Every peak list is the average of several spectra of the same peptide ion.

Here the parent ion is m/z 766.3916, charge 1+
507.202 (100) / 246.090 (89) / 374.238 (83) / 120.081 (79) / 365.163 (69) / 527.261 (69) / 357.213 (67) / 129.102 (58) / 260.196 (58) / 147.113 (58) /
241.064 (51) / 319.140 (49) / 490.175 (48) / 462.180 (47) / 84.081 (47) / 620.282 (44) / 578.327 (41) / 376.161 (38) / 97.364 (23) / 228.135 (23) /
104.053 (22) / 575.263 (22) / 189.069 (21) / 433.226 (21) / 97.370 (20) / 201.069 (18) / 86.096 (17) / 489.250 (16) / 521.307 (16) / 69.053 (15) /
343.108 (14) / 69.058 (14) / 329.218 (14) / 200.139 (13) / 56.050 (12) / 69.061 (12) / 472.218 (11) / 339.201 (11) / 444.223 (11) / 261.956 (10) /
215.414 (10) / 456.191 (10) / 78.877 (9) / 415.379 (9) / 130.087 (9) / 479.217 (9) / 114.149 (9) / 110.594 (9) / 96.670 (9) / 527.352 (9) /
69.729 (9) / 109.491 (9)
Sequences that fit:
- MGGFNLK	very strong, 99%
Modified residues: none; Backbone bonds with an ion: 5 of 6; Protein: Outer membrane protein X (ompX, P0A917); Protein positions: 44-50; Protein's organism: Escherichia coli; Residues the ladder does not order: M1-G2
Fragment annotation:
  84.081 imm K-NH3
  86.096 imm L/I
  104.053 imm M
  120.081 imm F
  129.102 y1-H2O
  147.113 y1
  189.069 b2
  200.139 internal NL-CO
  228.135 internal NL
  246.090 b3
  260.196 y2
  319.140 internal GFN
  374.238 y3
  376.161 internal GGFN
  490.175 b5-NH3
  507.202 b5
  521.307 y4
  578.327 y5
  620.282 b6

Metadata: The sample material stems from Escherichia coli. The data were collected using HCD fragmentation.